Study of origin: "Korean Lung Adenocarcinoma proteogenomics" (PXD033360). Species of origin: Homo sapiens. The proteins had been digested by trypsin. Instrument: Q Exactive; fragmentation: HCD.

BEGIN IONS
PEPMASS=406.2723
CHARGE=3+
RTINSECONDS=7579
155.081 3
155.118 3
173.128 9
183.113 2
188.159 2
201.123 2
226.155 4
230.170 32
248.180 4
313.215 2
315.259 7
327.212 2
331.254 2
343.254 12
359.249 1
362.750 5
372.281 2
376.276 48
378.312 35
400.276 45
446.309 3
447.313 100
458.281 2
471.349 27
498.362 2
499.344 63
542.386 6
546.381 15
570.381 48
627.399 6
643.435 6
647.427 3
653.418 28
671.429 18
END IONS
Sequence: [TMT6plex]-LGVATVAK[TMT6plex], probability 0.99
Formula: C50[13C]8H103N11[15N]2O14
Theoretical neutral mass: 1215.7957 Da
Precursor mass error: -0.5 ppm
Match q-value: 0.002
Observed mass: 1215.795 Da
Stretches of unproven order: none
Identified fragments: 173.128 = TV-CO internal, 183.113 = TV-H2O internal, 201.123 = TV internal, 230.170 = whole tag, 315.259 = a1, 343.254 = b1, 359.249 = y1-NH3, 372.281 = a2, 376.276 = y1, 400.276 = b2, 447.313 = y2, 471.349 = a3, 499.344 = b3, 542.386 = a4, 546.381 = y3, 570.381 = b4, 643.435 = a5, 647.427 = y4, 653.418 = b5-H2O, 671.429 = b5